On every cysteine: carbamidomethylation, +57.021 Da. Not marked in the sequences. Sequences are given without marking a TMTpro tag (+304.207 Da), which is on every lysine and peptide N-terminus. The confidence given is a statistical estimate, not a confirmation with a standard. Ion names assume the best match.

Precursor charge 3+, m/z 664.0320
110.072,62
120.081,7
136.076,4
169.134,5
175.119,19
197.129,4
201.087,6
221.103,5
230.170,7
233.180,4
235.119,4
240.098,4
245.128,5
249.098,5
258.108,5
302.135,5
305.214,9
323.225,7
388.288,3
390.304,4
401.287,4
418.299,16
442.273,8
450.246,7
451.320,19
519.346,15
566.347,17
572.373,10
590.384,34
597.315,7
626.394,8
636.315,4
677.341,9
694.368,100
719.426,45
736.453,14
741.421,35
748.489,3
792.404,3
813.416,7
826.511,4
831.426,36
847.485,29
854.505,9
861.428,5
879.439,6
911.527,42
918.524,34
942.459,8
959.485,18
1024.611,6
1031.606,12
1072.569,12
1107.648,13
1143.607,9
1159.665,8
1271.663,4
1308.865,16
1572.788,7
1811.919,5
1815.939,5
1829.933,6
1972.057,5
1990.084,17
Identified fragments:
175.119 → y1 +R
450.246 → y3 +FQ
597.315 → y4 +F
694.368 → y5 +P
831.426 → y6 +H
959.485 → y7 +Q
1072.569 → y8 +L
1143.607 → y9 +A
1271.663 → y10 +Q
1572.788 → y13 +TAE
418.299 → b1 +L
519.346 → b2 +T
590.384 → b3 +A
719.426 → b4 +E
847.485 → b5 +Q
918.524 → b6 +A
1031.606 → b7 +L
1159.665 → b8 +Q
677.341 → y5-17
942.459 → y7-17
572.373 → b3-18
390.304 → a1
1990.084 → parent
201.087 → int AE
235.119 → int HP
240.098 → int EQ-18
245.128 → int PF
258.108 → int EQ
302.135 → int TAE
110.072 → imm(H)
120.081 → imm(F)
305.214 → intact tag
Call: LTAEQALQHPFFQR, 99%
Chemical formula: C85[13C]7H141N23[15N]2O24; Precursor mass error: -0.8 ppm; Matched intensity: 66%; Backbone bonds with an ion: 12 of 13; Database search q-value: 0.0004; Neutral mass: 1989.074 Da; Order not fixed by the main ion series: F12-Q13

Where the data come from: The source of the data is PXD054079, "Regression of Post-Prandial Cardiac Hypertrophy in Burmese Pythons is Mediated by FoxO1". The sample comes from Python bivittatus. Conditions of this sample: material: heart ventricle tissue; mixed: pooled feeding timepoints (TMT multiplex). Proteins were subjected to digestion with trypsin. Data were collected on Q Exactive HF-X. Fragment peaks have been charge-reduced to 1+ wherever their charge could be determined.